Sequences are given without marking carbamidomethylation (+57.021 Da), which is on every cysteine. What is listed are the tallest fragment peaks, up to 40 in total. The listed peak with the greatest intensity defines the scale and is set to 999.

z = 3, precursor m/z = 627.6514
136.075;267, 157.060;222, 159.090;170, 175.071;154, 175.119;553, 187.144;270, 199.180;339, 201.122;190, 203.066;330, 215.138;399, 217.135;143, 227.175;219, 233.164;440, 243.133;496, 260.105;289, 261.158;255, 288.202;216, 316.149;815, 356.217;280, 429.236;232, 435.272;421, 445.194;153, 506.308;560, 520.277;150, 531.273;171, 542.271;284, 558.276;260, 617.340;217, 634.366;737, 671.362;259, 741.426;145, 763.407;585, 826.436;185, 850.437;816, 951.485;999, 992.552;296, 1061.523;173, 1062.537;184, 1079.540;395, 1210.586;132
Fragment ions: y8 (951.485), y7 (850.437), b3 (316.149), y5 (634.366), y6 (763.407), y4 (506.308), y1 (175.119), int(IE) (243.133), int(FL-28) (233.164), y3 (435.272), int(IE-28) (215.138), y9 (1079.540), int(LI-28) (199.180), b2 (203.066), int(MQ) (260.105), int(LIE) (356.217), b5 (558.276), b6 (671.362), int(FL) (261.158), b4 (429.236), int(LI) (227.175), y5-17 (617.340), y2 (288.202), y9-18(2+) (531.273), a2 (175.071), y10 (1210.586)
ID: SDLIELMQTSEQAFLR [very strong, 99%]
Modifications: none
Formula: C81H133N21O28S
Theoretical neutral mass: 1879.9350 Da
Precursor error: -1.4 ppm
Explained intensity: 79%
Source protein: Unconventional myosin-If (MYO1F, O00160)
Taxon: Homo sapiens
Residues the ladder does not order: S1-D2

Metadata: Organism: Homo sapiens. Fragmentation = HCD.